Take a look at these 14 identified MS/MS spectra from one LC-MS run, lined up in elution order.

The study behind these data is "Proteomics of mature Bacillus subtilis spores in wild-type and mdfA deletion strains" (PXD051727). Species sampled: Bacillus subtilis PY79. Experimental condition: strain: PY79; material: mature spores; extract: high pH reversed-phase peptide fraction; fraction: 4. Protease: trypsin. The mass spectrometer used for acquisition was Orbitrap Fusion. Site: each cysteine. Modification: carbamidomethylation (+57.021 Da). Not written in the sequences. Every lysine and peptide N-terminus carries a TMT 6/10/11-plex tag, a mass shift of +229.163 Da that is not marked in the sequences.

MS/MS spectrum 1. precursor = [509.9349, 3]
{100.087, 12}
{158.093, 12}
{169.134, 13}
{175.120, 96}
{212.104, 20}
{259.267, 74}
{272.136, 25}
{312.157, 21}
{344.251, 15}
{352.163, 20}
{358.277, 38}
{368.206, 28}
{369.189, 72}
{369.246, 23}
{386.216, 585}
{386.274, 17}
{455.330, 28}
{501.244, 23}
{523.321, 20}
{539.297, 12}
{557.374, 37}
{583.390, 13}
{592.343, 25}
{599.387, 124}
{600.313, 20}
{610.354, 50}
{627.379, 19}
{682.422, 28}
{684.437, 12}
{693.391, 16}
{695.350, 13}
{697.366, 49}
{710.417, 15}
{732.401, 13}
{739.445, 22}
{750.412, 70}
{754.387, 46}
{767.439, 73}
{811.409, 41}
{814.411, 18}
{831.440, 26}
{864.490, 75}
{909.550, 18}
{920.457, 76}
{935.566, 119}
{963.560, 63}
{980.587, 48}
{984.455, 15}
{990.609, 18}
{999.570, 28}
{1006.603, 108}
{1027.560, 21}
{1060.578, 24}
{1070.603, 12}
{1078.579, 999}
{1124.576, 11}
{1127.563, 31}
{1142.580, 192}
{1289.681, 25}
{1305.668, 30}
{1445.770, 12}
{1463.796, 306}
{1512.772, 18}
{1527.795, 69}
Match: RPGSM[Oxidation]GPVDPNR
Assignment confidence: 0.99
Competing matches: n/a
Formula: C60[13C]4H107N20[15N]O20S | Backbone bonds with an ion: 8 of 11
Peak labels:
- y1-NH3, 158.093
- y1, 175.120
- y2-NH3, 272.136
- int PVD, 312.157
- a1, 358.277
- y3-H2O, 368.206
- y3-NH3, 369.189
- y3, 386.216
- b1, 386.274
- a2, 455.330
- y4, 501.244
- b3-NH3, 523.321
- a4, 599.387
- y5, 600.313
- b4-NH3, 610.354
- b4, 627.379
- y6, 697.366
- b5-CH4SO, 710.417
- y7, 754.387
- b6-CH4SO, 767.439
- b6-NH3, 814.411
- b6, 831.440
- b7-CH4SO, 864.490
- b8-CH4SO, 963.560
- a8, 999.570
- b8, 1027.560
- b9-H2O, 1124.576
- b9, 1142.580
- b11-CH4SO, 1289.681
- precursor, 1527.795

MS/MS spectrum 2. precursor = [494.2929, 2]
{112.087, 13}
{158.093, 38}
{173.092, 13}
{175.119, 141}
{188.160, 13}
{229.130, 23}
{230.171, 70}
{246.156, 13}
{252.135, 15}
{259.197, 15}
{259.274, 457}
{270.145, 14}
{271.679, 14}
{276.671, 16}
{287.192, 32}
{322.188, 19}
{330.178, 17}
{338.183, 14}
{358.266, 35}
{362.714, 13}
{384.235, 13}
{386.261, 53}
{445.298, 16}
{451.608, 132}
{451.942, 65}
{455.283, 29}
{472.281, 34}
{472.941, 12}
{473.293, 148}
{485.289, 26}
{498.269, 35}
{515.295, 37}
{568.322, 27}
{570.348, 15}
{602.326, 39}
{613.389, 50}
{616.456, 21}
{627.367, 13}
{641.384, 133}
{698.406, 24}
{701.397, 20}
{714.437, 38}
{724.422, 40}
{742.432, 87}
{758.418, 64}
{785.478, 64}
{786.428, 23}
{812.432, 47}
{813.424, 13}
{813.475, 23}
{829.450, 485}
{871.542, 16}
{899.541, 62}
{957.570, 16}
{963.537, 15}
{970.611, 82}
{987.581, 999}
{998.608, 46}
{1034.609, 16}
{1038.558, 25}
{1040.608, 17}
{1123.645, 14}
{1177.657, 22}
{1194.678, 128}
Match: GVSPATAR
Assignment confidence: 0.99
Competing matches: n/a
Formula: C39[13C]4H75N12[15N]O13 | Backbone bonds with an ion: 7 of 7
Peak labels:
- R-NH3 immonium, 112.087
- y1-NH3, 158.093
- y1, 175.119
- y2-NH3, 229.130
- whole tag, 230.171
- y2, 246.156
- int PAT-H2O, 252.135
- a1, 259.197
- int PAT, 270.145
- b1, 287.192
- y3-NH3, 330.178
- a2, 358.266
- b2, 386.261
- a3, 445.298
- b3-H2O, 455.283
- b3, 473.293
- precursor-H2O^2, 485.289
- y5-NH3, 498.269
- y5, 515.295
- b4, 570.348
- y6, 602.326
- a5, 613.389
- b5, 641.384
- y7, 701.397
- a6, 714.437
- b6-H2O, 724.422
- b6, 742.432
- a7, 785.478
- b7, 813.475
- precursor, 987.581

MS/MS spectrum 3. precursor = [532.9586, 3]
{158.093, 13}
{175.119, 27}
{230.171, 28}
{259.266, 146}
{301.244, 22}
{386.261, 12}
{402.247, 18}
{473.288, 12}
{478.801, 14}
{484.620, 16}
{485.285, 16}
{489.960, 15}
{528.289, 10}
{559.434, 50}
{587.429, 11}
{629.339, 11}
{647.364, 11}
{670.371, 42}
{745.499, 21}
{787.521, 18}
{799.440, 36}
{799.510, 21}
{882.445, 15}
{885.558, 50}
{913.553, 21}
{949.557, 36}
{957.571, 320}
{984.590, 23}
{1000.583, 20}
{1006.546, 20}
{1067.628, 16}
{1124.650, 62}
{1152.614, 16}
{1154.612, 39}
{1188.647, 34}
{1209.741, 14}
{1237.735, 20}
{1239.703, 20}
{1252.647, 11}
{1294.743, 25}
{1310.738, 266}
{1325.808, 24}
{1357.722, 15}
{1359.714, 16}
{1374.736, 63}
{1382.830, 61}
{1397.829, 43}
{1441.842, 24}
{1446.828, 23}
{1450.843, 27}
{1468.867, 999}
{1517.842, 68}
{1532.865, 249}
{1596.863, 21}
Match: KM[Oxidation]ENAM[Oxidation]GLGR
Assignment confidence: 0.90
Competing matches: n/a
Formula: C60[13C]8H119N17[15N]2O20S2 | Backbone bonds with an ion: 4 of 9
Peak labels:
- y1-NH3, 158.093
- y1, 175.119
- whole tag, 230.171
- y4, 402.247
- y5-CH4SO, 485.285
- a1, 559.434
- b1, 587.429
- b3-CH4SO, 799.510
- b4-CH4SO, 913.553
- b5-CH4SO, 984.590
- b7-CH4SO, 1188.647
- b7, 1252.647
- precursor, 1596.863

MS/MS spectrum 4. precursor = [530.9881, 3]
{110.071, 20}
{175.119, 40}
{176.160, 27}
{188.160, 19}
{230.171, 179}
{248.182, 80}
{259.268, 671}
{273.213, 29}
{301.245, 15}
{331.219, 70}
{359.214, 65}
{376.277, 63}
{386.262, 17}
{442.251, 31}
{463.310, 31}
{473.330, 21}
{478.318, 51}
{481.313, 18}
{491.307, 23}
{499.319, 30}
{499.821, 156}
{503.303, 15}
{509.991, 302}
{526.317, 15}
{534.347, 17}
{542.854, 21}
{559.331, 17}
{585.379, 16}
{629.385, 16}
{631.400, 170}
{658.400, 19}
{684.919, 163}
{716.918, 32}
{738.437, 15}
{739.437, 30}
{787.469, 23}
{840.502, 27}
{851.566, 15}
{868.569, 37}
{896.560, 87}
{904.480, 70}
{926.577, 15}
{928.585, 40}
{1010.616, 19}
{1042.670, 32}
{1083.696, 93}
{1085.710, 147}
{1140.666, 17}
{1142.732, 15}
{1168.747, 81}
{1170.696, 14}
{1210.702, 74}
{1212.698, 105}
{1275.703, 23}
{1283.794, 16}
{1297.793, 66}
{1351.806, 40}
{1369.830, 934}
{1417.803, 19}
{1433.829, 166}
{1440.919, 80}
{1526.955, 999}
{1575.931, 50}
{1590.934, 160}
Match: EM[Oxidation]PKPASK
Assignment confidence: 0.90
Competing matches: n/a
Formula: C62[13C]12H126N13[15N]3O19S | Backbone bonds with an ion: 6 of 7
Peak labels:
- whole tag, 230.171
- a1, 331.219
- b1, 359.214
- y1, 376.277
- b2-CH4SO, 442.251
- y2, 463.310
- y3, 534.347
- y4, 631.400
- b4-CH4SO, 896.560
- y6, 1085.710
- y7-CH4SO, 1168.747

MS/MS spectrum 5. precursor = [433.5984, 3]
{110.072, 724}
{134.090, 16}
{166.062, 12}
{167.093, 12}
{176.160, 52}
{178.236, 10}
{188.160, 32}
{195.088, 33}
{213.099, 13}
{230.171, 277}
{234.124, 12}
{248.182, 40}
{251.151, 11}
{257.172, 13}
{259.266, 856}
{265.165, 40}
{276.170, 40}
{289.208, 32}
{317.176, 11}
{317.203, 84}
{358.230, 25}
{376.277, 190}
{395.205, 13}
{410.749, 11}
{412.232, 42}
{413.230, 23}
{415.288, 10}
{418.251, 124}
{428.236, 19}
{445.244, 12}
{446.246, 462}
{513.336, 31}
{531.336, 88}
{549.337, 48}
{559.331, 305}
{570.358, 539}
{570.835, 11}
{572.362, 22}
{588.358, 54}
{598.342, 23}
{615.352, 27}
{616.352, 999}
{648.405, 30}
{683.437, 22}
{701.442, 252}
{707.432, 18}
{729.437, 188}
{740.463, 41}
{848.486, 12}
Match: SELGLHGK
Assignment confidence: 0.99
Competing matches: n/a
Formula: C52[13C]8H101N13[15N]2O16 | Backbone bonds with an ion: 6 of 7
Peak labels:
- H immonium, 110.072
- int HG-CO, 167.093
- int HG, 195.088
- whole tag, 230.171
- int LH, 251.151
- a1, 289.208
- b1, 317.203
- y1, 376.277
- y2-H2O, 415.288
- a2, 418.251
- b2-H2O, 428.236
- b2, 446.246
- a3, 531.336
- b3, 559.331
- y3, 570.358
- a4, 588.358
- b4-H2O, 598.342
- b4, 616.352
- y4, 683.437
- a5, 701.442
- b5, 729.437
- y5, 740.463
- b6-H2O, 848.486

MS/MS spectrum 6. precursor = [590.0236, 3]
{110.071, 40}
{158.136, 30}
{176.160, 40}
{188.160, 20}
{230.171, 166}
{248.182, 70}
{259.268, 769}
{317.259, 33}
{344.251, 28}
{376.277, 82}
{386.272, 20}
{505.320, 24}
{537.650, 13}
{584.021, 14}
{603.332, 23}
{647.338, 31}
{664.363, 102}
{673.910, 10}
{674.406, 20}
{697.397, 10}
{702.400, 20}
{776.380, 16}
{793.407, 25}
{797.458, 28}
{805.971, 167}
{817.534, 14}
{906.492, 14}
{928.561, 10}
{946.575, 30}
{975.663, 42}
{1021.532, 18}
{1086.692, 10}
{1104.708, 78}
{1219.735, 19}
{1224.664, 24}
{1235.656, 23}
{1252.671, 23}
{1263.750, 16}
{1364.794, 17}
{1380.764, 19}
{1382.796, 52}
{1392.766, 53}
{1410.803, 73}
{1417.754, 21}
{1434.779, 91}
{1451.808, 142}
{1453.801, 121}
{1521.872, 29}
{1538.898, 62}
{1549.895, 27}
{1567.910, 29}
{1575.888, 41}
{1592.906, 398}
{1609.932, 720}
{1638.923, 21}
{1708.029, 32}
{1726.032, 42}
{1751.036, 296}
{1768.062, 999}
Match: RYDELKEK
Assignment confidence: 0.90
Competing matches: n/a
Formula: C71[13C]12H137N16[15N]3O22 | Backbone bonds with an ion: 7 of 7
Peak labels:
- whole tag, 230.171
- y1, 376.277
- b1, 386.272
- y2, 505.320
- precursor-H2O^3, 584.021
- b3-NH3, 647.338
- b3, 664.363
- b4-NH3, 776.380
- b4, 793.407
- b5, 906.492
- y4, 975.663
- y5-H2O, 1086.692
- y5, 1104.708
- y6, 1219.735
- b6, 1263.750
- y7-H2O, 1364.794
- y7, 1382.796
- precursor, 1768.062

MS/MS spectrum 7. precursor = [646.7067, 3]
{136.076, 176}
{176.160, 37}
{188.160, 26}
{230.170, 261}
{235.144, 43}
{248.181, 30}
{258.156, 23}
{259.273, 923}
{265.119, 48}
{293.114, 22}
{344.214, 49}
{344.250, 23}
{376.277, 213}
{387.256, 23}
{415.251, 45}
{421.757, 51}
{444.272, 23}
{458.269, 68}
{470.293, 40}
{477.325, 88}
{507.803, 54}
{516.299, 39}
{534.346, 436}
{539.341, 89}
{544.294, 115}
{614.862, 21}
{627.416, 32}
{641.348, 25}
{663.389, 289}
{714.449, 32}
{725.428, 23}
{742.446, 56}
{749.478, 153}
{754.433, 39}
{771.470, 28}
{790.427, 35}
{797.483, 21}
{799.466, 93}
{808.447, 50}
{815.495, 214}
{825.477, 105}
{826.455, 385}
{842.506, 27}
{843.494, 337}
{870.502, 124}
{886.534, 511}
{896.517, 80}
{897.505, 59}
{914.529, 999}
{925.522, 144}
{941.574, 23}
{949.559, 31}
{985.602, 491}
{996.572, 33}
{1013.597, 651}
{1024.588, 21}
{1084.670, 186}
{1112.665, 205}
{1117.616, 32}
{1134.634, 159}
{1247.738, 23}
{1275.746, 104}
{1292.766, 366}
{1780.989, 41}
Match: RTPASTAVVYEGTK
Assignment confidence: 0.99
Competing matches: n/a
Formula: C80[13C]8H146N20[15N]2O26 | Backbone bonds with an ion: 9 of 13
Peak labels:
- Y immonium, 136.076
- whole tag, 230.170
- int YE-CO, 265.119
- int YE, 293.114
- y1, 376.277
- b2-NH3, 470.293
- y2, 477.325
- y3, 534.346
- y4, 663.389
- a5, 714.449
- b5, 742.446
- y5-H2O, 808.447
- a6, 815.495
- b6-H2O, 825.477
- y5, 826.455
- b6, 843.494
- a7, 886.534
- b7-H2O, 896.517
- b7-NH3, 897.505
- b7, 914.529
- y6, 925.522
- a8, 985.602
- b8-NH3, 996.572
- b8, 1013.597
- y7, 1024.588
- a9, 1084.670
- b9, 1112.665
Likely interfering peptide: NAEPIYK [z=2] - b2 415.251, y2 539.341, b3 544.294, b4 641.348, y4 749.478, b5 754.433, y6 949.559

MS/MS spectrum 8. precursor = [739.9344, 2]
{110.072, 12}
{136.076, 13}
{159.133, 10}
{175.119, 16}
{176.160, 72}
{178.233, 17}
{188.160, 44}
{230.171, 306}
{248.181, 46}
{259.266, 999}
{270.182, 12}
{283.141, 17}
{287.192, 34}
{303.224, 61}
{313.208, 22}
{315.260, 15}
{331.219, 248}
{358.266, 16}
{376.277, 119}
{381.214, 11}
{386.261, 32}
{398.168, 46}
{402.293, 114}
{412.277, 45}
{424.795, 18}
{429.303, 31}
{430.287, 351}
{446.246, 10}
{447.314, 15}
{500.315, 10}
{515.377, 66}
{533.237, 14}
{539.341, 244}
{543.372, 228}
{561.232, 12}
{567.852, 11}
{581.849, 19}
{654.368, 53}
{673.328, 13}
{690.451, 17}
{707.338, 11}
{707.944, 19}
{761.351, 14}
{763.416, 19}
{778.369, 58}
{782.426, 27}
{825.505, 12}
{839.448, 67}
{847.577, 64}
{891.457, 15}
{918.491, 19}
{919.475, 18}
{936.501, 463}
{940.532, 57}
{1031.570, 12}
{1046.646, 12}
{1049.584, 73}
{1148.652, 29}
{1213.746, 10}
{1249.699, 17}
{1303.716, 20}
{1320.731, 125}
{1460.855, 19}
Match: TVLPGQDYK
Assignment confidence: 0.99
Competing matches: n/a
Formula: C62[13C]8H113N13[15N]2O19 | Backbone bonds with an ion: 8 of 8
Peak labels:
- Y immonium, 136.076
- whole tag, 230.171
- int PGQ, 283.141
- a1, 303.224
- b1, 331.219
- y1-H2O, 358.266
- y1, 376.277
- int PGQD, 398.168
- a2, 402.293
- b2-H2O, 412.277
- b2, 430.287
- a3, 515.377
- y2, 539.341
- b3, 543.372
- int PGQDY, 561.232
- y3, 654.368
- y4, 782.426
- b6, 825.505
- y5, 839.448
- y6-H2O, 918.491
- y6-NH3, 919.475
- y6, 936.501
- b7, 940.532
- y7-H2O, 1031.570
- y7, 1049.584
- y8, 1148.652

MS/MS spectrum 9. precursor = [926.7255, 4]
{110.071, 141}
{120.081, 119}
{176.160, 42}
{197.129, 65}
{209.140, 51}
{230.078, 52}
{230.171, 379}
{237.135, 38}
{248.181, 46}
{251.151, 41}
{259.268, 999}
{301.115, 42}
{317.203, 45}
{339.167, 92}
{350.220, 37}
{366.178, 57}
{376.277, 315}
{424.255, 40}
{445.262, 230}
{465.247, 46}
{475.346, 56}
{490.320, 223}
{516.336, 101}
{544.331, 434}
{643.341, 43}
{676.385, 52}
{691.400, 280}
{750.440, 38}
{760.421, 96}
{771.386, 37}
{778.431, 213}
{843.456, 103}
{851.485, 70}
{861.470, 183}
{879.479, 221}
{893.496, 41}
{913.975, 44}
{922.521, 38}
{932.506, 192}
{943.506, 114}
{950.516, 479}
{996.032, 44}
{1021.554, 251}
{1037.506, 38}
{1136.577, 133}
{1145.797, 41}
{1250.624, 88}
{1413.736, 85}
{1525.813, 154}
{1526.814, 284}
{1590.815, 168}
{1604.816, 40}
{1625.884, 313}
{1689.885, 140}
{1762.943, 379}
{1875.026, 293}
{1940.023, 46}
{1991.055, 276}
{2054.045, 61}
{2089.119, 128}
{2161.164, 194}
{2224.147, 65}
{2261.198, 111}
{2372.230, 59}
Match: SQVFSTAADNQTAVDIHVLQGERPM[Oxidation]SADNK
Assignment confidence: 0.99
Competing matches: n/a
Formula: C151[13C]8H257N43[15N]2O54S | Backbone bonds with an ion: 17 of 29
Peak labels:
- H immonium, 110.071
- F immonium, 120.081
- int HV-CO, 209.140
- int DN, 230.078
- whole tag, 230.171
- int HV, 237.135
- int IH, 251.151
- int ADN, 301.115
- b1, 317.203
- int IHV, 350.220
- int DIH, 366.178
- y1, 376.277
- b2, 445.262
- int VDIH, 465.247
- y2, 490.320
- a3, 516.336
- b3, 544.331
- y4, 676.385
- b4, 691.400
- a5, 750.440
- b5-H2O, 760.421
- b5, 778.431
- a6, 851.485
- b6-H2O, 861.470
- b6, 879.479
- y14^2, 913.975
- a7, 922.521
- b7-H2O, 932.506
- y7-CH4SO, 943.506
- b7, 950.516
- b8, 1021.554
- b9, 1136.577
- b10, 1250.624
- y11-CH4SO, 1413.736
- y12-CH4SO, 1526.814
- y12, 1590.815
- y13-CH4SO, 1625.884
- y13, 1689.885
- y14-CH4SO, 1762.943
- y15, 1940.023
- y16-CH4SO, 1991.055
- y18-CH4SO, 2161.164

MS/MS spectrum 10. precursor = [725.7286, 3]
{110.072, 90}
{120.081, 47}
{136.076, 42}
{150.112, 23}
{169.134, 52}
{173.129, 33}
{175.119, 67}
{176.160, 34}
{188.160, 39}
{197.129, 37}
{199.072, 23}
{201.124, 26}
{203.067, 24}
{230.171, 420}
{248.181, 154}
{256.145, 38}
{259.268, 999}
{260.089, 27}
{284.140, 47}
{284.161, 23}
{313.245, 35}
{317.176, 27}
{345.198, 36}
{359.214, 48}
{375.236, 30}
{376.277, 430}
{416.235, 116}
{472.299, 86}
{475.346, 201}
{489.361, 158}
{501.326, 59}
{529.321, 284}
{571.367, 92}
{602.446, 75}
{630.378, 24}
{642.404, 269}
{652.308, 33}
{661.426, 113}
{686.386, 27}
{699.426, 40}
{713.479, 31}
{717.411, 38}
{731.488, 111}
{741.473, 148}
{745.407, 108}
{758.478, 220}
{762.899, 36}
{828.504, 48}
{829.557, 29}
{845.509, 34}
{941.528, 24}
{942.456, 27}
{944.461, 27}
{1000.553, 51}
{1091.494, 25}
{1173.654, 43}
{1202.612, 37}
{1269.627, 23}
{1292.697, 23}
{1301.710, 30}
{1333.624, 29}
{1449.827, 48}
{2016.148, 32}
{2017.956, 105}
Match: DAIIVSGDSDQSPWVK
Assignment confidence: 0.99
Competing matches: n/a
Formula: C91[13C]8H157N21[15N]2O31 | Backbone bonds with an ion: 13 of 15
Peak labels:
- whole tag, 230.171
- int SGD, 260.089
- b1, 345.198
- y1, 376.277
- b2, 416.235
- y2, 475.346
- a3, 501.326
- b3, 529.321
- b4, 642.404
- y3, 661.426
- a5, 713.479
- b5, 741.473
- y4, 758.478
- b6, 828.504
- y5, 845.509
- b8, 1000.553
- b10, 1202.612

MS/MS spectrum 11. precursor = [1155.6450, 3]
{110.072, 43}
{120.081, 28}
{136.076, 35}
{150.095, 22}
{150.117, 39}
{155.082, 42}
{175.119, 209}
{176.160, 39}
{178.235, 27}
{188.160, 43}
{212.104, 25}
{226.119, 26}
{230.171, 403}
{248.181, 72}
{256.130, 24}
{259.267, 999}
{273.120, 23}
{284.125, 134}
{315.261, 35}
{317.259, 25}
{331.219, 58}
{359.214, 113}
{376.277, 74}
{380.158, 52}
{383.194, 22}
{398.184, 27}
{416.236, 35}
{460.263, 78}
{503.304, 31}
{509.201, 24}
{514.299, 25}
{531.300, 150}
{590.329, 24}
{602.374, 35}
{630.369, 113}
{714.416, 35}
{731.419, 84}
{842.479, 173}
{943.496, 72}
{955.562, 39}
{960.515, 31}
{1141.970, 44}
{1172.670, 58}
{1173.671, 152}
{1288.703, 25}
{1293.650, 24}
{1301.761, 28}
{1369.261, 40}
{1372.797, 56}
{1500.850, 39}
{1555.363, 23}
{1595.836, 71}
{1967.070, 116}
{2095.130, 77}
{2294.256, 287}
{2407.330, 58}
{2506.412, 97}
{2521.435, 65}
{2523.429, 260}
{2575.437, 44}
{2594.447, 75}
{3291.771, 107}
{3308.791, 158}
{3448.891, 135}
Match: ETAVTPDKAPPREDVIDLVSALQASIDR
Assignment confidence: 0.90
Competing matches: n/a
Formula: C145[13C]8H256N38[15N]2O50 | Backbone bonds with an ion: 9 of 27
Peak labels:
- y1, 175.119
- whole tag, 230.171
- y2-NH3, 273.120
- a1, 331.219
- b1, 359.214
- b2, 460.263
- a3, 503.304
- b3, 531.300
- a4, 602.374
- b4, 630.369
- b5, 731.419
- b7, 943.496
- y9, 960.515
- y11, 1172.670

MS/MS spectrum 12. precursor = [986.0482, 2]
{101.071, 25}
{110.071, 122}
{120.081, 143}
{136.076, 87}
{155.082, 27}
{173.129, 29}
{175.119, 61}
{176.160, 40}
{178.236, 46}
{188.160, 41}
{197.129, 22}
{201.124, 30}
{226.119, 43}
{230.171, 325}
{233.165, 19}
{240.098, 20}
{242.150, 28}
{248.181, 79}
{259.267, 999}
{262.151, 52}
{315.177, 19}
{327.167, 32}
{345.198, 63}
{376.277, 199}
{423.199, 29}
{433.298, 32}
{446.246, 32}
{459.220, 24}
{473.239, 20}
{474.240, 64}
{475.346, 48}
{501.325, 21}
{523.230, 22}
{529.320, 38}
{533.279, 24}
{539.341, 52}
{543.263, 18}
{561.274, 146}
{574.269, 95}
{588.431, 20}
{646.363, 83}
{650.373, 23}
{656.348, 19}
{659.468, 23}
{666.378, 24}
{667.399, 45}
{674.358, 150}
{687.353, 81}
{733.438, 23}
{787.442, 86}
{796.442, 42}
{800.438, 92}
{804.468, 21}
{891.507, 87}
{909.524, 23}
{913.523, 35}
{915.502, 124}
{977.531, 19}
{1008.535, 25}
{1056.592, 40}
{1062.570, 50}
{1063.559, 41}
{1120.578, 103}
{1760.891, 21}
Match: DESIIQFIEQYK
Assignment confidence: 0.99
Competing matches: n/a
Formula: C85[13C]8H145N17[15N]2O27 | Backbone bonds with an ion: 11 of 11
Peak labels:
- Q immonium, 101.071
- F immonium, 120.081
- Y immonium, 136.076
- whole tag, 230.171
- b1, 345.198
- y1, 376.277
- a2, 446.246
- b2, 474.240
- a3, 533.279
- y2, 539.341
- b3-H2O, 543.263
- b3, 561.274
- a4, 646.363
- y3-NH3, 650.373
- b4-H2O, 656.348
- y3, 667.399
- b4, 674.358
- b5, 787.442
- y4, 796.442
- y5-H2O, 891.507
- y5, 909.524
- b6, 915.502
- precursor-NH3^2, 977.531
- y6, 1056.592
- b7, 1062.570

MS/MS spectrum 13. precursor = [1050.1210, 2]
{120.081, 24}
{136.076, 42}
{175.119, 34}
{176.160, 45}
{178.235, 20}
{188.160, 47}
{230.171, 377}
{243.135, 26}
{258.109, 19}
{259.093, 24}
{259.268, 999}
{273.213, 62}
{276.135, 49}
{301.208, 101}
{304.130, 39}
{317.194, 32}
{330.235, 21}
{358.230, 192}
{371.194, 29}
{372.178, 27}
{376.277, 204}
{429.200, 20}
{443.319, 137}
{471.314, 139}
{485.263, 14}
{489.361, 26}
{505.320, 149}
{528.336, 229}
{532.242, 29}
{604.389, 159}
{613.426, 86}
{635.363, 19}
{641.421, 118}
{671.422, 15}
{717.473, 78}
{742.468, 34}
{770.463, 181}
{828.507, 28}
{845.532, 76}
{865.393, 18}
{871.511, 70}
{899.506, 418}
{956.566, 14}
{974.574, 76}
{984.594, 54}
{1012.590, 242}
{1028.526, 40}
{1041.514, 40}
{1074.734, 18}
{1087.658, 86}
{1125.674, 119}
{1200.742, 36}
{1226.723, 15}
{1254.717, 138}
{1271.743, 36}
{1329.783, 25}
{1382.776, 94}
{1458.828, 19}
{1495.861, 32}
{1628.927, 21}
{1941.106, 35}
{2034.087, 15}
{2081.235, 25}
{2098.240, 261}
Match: AGIGIEEILEQIVEK
Assignment confidence: 0.99
Competing matches: n/a
Formula: C89[13C]8H165N19[15N]2O29 | Backbone bonds with an ion: 14 of 14
Peak labels:
- whole tag, 230.171
- int IE, 243.135
- int EQ, 258.109
- int EE, 259.093
- a1, 273.213
- b1, 301.208
- a2, 330.235
- b2, 358.230
- int LEQ, 371.194
- int IEE, 372.178
- y1, 376.277
- int GIEE, 429.200
- a3, 443.319
- b3, 471.314
- int IEEI, 485.263
- y2, 505.320
- b4, 528.336
- y3, 604.389
- a5, 613.426
- b5, 641.421
- y4, 717.473
- a6, 742.468
- b6, 770.463
- y5-NH3, 828.507
- y5, 845.532
- y13^2, 871.511
- b7, 899.506
- y6-H2O, 956.566
- y6, 974.574
- a8, 984.594
- b8, 1012.590
- y7, 1087.658
- b9, 1125.674
- y8, 1200.742
- a10, 1226.723
- b10, 1254.717
- y9, 1329.783
- b11, 1382.776
- y10, 1458.828
- b12, 1495.861
- y12, 1628.927

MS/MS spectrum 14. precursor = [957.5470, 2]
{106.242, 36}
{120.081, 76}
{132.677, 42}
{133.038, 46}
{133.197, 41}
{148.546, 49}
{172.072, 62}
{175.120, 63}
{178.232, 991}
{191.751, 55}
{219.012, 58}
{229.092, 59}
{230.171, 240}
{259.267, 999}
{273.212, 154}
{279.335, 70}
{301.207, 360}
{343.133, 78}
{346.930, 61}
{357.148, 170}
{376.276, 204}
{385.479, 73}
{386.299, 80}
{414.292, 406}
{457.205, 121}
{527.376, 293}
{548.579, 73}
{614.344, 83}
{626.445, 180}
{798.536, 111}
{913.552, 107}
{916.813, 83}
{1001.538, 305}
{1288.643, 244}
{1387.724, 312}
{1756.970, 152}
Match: ALIVTADANEAVALSAR
Assignment confidence: 0.90
Competing matches: n/a
Formula: C80[13C]4H145N22[15N]O27 | Backbone bonds with an ion: 7 of 16
Peak labels:
- y1, 175.120
- whole tag, 230.171
- a1, 273.212
- b1, 301.207
- a2, 386.299
- b2, 414.292
- b3, 527.376
- b4, 626.445
- b6, 798.536
- b7, 913.552
- y10, 1001.538
- y13, 1288.643
- y14, 1387.724